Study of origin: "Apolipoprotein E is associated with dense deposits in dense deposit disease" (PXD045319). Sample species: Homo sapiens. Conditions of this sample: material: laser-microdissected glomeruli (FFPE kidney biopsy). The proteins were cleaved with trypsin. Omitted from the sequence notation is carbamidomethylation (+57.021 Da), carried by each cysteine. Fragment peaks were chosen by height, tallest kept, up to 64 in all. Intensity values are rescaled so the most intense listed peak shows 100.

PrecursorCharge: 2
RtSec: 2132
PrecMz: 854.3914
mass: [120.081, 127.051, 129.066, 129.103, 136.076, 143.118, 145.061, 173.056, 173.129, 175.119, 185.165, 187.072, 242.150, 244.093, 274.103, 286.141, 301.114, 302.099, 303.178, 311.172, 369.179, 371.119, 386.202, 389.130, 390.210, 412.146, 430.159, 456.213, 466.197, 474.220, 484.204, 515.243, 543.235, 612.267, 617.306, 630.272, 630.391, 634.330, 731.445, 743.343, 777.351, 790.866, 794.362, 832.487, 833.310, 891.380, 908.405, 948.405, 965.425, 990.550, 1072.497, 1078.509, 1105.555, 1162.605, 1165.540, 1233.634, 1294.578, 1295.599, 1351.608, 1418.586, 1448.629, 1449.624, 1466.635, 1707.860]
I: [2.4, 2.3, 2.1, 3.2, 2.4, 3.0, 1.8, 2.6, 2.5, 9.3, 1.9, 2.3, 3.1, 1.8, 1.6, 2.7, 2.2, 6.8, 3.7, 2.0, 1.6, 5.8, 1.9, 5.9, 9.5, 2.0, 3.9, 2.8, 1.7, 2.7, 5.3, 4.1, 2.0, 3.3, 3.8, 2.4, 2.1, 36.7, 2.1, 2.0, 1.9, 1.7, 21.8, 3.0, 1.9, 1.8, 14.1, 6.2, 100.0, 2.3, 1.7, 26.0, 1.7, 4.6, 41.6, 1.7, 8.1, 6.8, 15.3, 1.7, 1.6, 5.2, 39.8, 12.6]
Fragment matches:
| m/z | ion |
|---|---|
| 965.43 | y(8) |
| 1165.54 | y(10) |
| 1466.64 | y(13) |
| 634.33 | y(5) |
| 1078.51 | y(9) |
| 794.36 | y(6) |
| 1351.61 | y(12) |
| 908.41 | y(7) |
| 390.21 | y(3) |
| 175.12 | y(1) |
| 1294.58 | y(11) |
| 302.10 | int(DGE) |
| 948.41 | y(8)-NH3 |
| 389.13 | int(DGES) |
| 515.24 | a(6) |
| 617.31 | y(5)-NH3 |
| 303.18 | y(2) |
| 612.27 | b(7)-H2O |
| 242.15 | b(3) |
| 286.14 | int(GID) |
| 173.06 | int(DG) |
| 120.08 | F immonium |
| 630.27 | b(7) |
| 187.07 | int(GE) |
| 129.07 | b(2) |
| 543.24 | b(6) |
| 145.06 | int(DG-CO) |
| 891.38 | y(7)-NH3 |
| 274.10 | int(GES) |
| 1448.63 | y(13)-H2O |
Call: AGIDGESIGNCPFSQR [0.99]
PTMs: only the fixed ones
Monoisotopic mass: 1706.7682 Da
Precursor error: +0.0 ppm
Cleavages seen: 13 of 15
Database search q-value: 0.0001
Source protein: Chloride intracellular channel protein 5 (CLIC5, Q9NZA1)